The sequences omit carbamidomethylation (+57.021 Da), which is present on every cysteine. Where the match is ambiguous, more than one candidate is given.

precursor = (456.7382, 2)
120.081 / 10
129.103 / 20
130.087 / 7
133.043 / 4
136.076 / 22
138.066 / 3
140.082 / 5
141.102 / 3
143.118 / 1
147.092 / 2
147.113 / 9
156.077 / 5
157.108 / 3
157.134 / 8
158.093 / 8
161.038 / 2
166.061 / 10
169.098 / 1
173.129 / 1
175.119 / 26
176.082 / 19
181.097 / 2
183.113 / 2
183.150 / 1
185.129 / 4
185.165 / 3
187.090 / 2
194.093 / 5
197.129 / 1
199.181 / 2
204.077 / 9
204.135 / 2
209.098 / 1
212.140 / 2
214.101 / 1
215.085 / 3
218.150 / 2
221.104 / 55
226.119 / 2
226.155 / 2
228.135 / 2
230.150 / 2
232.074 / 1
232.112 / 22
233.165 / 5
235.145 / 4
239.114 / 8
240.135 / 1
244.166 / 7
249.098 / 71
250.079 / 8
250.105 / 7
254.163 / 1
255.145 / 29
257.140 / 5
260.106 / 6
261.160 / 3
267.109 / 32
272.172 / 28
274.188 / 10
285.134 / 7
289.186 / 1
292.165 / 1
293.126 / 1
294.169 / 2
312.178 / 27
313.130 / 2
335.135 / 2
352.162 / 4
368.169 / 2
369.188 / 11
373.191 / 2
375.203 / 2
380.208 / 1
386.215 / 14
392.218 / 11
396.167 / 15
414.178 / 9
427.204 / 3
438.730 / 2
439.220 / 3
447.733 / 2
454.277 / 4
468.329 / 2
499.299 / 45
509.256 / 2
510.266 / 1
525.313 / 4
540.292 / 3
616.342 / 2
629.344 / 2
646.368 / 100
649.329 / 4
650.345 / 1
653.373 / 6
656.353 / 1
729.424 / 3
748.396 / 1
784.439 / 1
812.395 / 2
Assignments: {"y1 +R": 175.119, "y2 +P": 272.172, "y3 +N": 386.215, "y4 +L": 499.299, "y5 +F": 646.368, "y6(2+) +H": 392.218, "b2 +EH": 267.109, "b3 +F": 414.178, "y1-H2O": 157.108, "y1-NH3": 158.093, "y2-H2O": 254.163, "y2-NH3": 255.145, "y3-NH3": 369.188, "y5-NH3": 629.344, "b2-H2O": 249.098, "b3-H2O": 396.167, "b4-H2O": 509.256, "a2": 239.114, "precursor-H2O(2+)": 447.733, "internal LN": 228.135, "internal FL-CO": 233.165, "internal HF-CO": 257.140, "internal FL": 261.160, "internal HF": 285.134, "internal FLN": 375.203, "Imm-F": 120.081}
Candidate peptides:
1. EHFLNPR | near certain
Modifications: none | Intensity explained: 54% | Bond coverage: 6 of 6 | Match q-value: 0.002 | Precursor neutral mass: 911.462 Da

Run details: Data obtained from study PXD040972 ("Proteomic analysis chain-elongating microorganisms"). Conditions of this sample: organism: Clostridium kluyveri-dominated enrichment culture; material: cell pellet; medium: mineral medium. Protease used: trypsin. Mass spectrometer: Q Exactive. Fragmentation method: HCD.